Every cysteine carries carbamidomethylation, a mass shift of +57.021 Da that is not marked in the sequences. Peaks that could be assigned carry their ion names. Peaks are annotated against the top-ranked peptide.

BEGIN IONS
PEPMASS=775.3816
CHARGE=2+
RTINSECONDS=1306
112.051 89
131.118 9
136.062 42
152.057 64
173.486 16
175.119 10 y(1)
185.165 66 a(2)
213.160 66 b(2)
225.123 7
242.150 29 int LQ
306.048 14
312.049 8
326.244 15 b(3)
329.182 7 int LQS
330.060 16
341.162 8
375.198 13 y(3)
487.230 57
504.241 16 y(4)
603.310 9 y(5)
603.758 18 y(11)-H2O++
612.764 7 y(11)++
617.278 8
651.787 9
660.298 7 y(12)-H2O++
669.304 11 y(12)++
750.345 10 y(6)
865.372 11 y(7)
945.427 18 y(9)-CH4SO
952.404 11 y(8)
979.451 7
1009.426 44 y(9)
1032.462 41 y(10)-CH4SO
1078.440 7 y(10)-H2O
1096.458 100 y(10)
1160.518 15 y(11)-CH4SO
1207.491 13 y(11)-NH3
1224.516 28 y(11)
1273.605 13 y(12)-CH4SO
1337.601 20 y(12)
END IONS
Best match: VILQSGSDM[Oxidation]VEAER [confident, 99%]
Calculated monoisotopic mass: 1548.7454 Da
Mass error: +2.1 ppm
Backbone bonds with an ion: 11 of 13
Protein: Complement C3 (C3, Q2UVX4)
Protein positions: 329-342
Residues the ladder does not order: V1-I2, A12-E13

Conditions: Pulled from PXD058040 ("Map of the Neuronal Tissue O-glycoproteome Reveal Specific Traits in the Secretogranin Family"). Derived from Homo sapiens. Conditions of this sample: strain: SH-SY5Y; material: conditioned culture medium (secretome); genotype: wild type; medium: serum-free RPMI. Protease: trypsin. Mass spectrometer Orbitrap Fusion, fragmentation HCD.